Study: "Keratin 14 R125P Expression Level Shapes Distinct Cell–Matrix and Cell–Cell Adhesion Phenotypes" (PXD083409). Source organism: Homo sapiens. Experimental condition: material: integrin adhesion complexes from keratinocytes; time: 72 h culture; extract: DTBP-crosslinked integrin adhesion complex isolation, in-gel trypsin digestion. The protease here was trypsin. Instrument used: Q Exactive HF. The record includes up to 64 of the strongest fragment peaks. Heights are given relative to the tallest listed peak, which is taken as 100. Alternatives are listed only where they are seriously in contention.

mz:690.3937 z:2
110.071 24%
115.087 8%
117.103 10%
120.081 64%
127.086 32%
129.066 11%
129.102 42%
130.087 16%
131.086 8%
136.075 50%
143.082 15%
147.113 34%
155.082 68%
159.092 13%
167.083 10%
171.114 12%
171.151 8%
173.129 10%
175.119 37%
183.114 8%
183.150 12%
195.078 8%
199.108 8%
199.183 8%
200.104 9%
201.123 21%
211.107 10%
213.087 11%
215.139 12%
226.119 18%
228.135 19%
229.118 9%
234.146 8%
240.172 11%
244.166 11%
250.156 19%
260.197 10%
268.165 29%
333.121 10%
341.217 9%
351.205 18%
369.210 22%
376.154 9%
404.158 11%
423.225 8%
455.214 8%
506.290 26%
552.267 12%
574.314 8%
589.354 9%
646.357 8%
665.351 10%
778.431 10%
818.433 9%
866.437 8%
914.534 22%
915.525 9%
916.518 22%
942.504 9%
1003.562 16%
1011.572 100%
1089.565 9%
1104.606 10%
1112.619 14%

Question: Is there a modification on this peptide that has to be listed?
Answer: None.

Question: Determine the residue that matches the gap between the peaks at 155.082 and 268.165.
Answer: gap=113.083; residue=leucine or isoleucine (L/I); residue mass=113.084

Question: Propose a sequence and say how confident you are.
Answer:
#1 GPLTPPLDEILSK, 99%

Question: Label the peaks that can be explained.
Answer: 127.086 -> a2 | 129.102 -> y1-H2O | 130.087 -> y1-NH3 | 147.113 -> y1 | 155.082 -> b2 | 234.146 -> y2 | 240.172 -> a3 | 250.156 -> b3-H2O | 268.165 -> b3 | 341.217 -> a4 | 351.205 -> b4-H2O | 369.210 -> b4 | 423.225 -> internal PPLD | 455.214 -> internal PLDE | 506.290 -> y9++ | 552.267 -> internal PPLDE | 589.354 -> y5 | 665.351 -> internal PPLDEI | 1011.572 -> y9 | 1112.619 -> y10

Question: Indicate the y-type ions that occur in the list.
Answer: y1, y2, y5, y9 and y10.

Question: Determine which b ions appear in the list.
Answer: b2, b3 and b4.

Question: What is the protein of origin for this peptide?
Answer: EMILIN-3 (EMILIN3, Q9NT22), residues 242 to 254.

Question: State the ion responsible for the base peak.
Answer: The signal at m/z 1011.572 is annotated y9: the last 9 residues (PPLDEILSK), charge 1+.